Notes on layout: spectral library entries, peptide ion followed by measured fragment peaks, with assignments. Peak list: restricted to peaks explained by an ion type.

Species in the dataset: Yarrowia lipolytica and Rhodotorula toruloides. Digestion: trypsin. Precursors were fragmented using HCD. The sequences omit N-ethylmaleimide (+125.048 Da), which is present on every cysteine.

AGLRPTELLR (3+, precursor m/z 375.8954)
112.086 1 R-NH3 immonium
129.065 4 b2
143.117 3 int. GL-CO
158.091 2 y1-NH3
171.111 1 int. GL
175.118 11 y1
270.191 2 y2-H2O
271.176 2 y2-NH3
288.202 5 y2
327.213 4 int. GLR
364.718 2 y6^2+
398.250 2 b4
401.286 9 y3
434.255 2 y7-NH3^2+
442.768 8 y7^2+
490.305 2 y8-H2O^2+
499.310 29 y8^2+
518.816 7 y9-H2O^2+
519.311 1 y9-NH3^2+
527.821 100 y9^2+
530.328 3 y4
578.341 2 b6-H2O
596.350 2 b6
631.375 3 y5
710.418 3 y6-H2O
725.392 3 b7
728.428 15 y6
867.502 1 y7-NH3
Conf.: 0.99

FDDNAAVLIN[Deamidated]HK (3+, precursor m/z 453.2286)
110.070 20 H immonium
120.080 100 F immonium
129.101 8 y1-H2O
147.112 14 y1
225.097 21 int. N[Deamidated]H-CO
230.077 10 int. DN
235.107 10 a2
253.095 6 int. N[Deamidated]H
257.125 6 int. NAA
263.102 8 b2
266.160 16 y2-H2O
284.171 76 y2
301.114 10 int. DNA
313.188 9 y5^2+
345.104 13 int. DDN
366.177 6 int. IN[Deamidated]H
372.150 8 int. DNAA
381.187 16 y3-H2O
399.198 48 y3
416.140 16 int. DDNA
479.260 7 int. LIN[Deamidated]H
492.171 12 b4
494.271 23 y4-H2O
512.282 39 y4
546.182 7 b5-NH3
548.294 7 y10^2+
563.209 28 b5
605.807 11 y11^2+
617.223 16 b6-NH3
625.367 51 y5
634.246 24 b6
716.287 11 b7-NH3
724.434 32 y6
733.312 7 b7
795.475 13 y7
Conf.: 0.99

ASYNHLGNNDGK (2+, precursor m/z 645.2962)
110.070 11 H immonium
129.101 24 y1-H2O
130.085 9 y1-NH3
131.080 7 a2
136.074 42 Y immonium
147.111 15 y1
186.121 10 y2-H2O
204.132 75 y2
252.106 7 int. NH
278.111 12 int. YN
304.126 18 b3-H2O
319.159 12 y3
427.706 21 y8^2+
433.199 10 y4
436.178 7 b4
476.213 8 y9-NH3^2+
484.727 26 y9^2+
545.243 32 a5
547.240 11 y5
557.744 11 y10-NH3^2+
566.258 48 y10^2+
573.237 37 b5
600.766 8 y11-H2O^2+
601.262 9 y11-NH3^2+
604.263 98 y6
609.773 47 y11^2+
636.287 79 precursor-H2O^2+
636.778 100 precursor-NH3^2+
658.324 15 a6
668.315 8 b6-H2O
686.318 44 b6
717.346 72 y7
743.342 9 b7
837.377 7 y8-NH3
854.403 57 y8
857.375 8 b8
968.444 33 y9
971.421 9 b9
1069.427 13 b10-NH3
1086.449 64 b10
1114.471 6 y10-NH3
1131.501 11 y10
1143.469 19 b11
Conf.: 0.99

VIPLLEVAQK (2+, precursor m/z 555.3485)
129.102 1 y1-H2O
147.111 3 y1
183.148 15 int. IP-CO
185.164 25 a2
211.143 13 int. IP
213.158 8 b2
243.134 1 int. LE
324.226 3 int. IPL
346.208 3 y3
445.276 3 y4
449.272 100 y8^2+
453.270 4 int. PLLE
505.813 2 y9^2+
552.336 3 int. PLLEV
574.318 7 y5
623.375 3 int. PLLEVA
687.401 29 y6
800.485 12 y7
897.537 47 y8
Conf.: 0.99

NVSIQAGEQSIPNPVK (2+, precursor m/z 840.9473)
147.111 8 y1
186.122 37 a2
214.117 28 b2
283.138 37 b3-H2O
301.150 10 b3
329.182 7 int. SIQ
343.233 18 y3
396.222 19 b4-H2O
554.327 100 y5
754.445 15 y7
1011.540 9 y9
1068.566 60 y10
1139.597 43 y11
1250.641 15 y12-NH3
1267.661 61 y12
1380.735 13 y13
1467.774 33 y14
Conf.: 0.99

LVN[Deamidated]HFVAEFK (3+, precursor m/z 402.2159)
110.070 17 H immonium
120.080 44 F immonium
129.101 36 y1-H2O
130.085 25 y1-NH3
147.111 36 y1
185.163 87 a2
294.180 95 y2
352.161 18 int. VN[Deamidated]H
400.160 19 int. N[Deamidated]HF
405.212 13 y3-H2O
439.231 55 y7^2+
487.739 63 y8-H2O^2+
488.233 30 y8-NH3^2+
494.259 42 y4
496.744 77 y8^2+
499.230 20 int. VN[Deamidated]HF
537.273 38 y9-H2O^2+
546.278 42 y9^2+
593.327 44 y5
740.396 100 y6
992.478 16 y8
Conf.: 0.99